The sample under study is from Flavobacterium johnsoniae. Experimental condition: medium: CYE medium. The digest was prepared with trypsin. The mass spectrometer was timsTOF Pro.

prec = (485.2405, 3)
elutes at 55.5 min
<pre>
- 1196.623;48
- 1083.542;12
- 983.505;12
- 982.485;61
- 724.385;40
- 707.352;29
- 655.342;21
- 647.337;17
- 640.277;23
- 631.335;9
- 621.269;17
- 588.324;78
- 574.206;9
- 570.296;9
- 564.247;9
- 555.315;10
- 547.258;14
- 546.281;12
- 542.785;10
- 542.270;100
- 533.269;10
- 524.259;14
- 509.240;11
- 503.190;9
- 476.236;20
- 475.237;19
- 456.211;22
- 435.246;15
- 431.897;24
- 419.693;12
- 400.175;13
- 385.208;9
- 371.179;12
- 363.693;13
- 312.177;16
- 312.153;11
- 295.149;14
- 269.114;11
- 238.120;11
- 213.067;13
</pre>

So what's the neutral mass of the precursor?
1452.700 Da, which is the difference m/z − 1.00728 multiplied by 3.

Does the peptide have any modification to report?
Yes, list carbamidomethylation on C1.

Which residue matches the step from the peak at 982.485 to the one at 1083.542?
The residue mass of threonine (T) is 101.048, which matches the gap of 101.057.

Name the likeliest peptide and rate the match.
C[Carbamidomethyl]PITGEAHLYHR 99%

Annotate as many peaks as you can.
y9^2 = 542.270; y4 = 588.324; y8 = 982.485; y10 = 1196.623; y11^3 = 431.897; b6-H2O = 640.277; y3 = 475.237; y11^2 = 647.337; y2 = 312.177; y2-NH3 = 295.149; b3 = 371.179; y9 = 1083.542; y3^2 = 238.120; y9-H2O^2 = 533.269